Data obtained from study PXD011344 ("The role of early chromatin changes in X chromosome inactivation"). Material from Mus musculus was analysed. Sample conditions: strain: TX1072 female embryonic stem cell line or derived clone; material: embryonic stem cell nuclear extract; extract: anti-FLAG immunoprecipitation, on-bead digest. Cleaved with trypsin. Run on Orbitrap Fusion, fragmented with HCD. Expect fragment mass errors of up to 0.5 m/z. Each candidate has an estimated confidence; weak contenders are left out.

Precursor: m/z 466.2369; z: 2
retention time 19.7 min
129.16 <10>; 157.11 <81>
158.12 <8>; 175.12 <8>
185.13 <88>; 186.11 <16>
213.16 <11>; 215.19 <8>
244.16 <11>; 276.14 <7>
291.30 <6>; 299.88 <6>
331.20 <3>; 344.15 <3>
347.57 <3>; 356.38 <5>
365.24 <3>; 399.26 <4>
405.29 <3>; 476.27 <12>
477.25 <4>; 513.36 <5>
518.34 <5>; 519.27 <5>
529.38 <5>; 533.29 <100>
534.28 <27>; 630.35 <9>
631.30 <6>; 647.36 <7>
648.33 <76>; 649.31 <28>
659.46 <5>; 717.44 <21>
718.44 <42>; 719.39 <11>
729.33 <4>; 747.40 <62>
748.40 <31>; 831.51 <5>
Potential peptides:
* ALVDGPCTR | 0.99
Chemical formula: C38H66N12O13S
Monoisotopic mass: 930.4593 Da
Precursor error: -0.1 ppm
Intensity explained: 72%
Bond coverage: 6 of 8
Observed mass: 930.459 Da
Peaks accounted for: 157.11 -> a2 or y1-H2O | 175.12 -> y1 | 185.13 -> b2 | 276.14 -> y2 | 365.24 -> y7-H2O(2+) | 399.26 -> b4 | 476.27 -> y4 | 477.25 -> y4 13C | 533.29 -> y5 | 534.28 -> y5 13C | 630.35 -> y6-H2O | 648.33 -> y6 | 649.31 -> y6 13C | 729.33 -> y7-H2O | 747.40 -> y7 | 748.40 -> y7 13C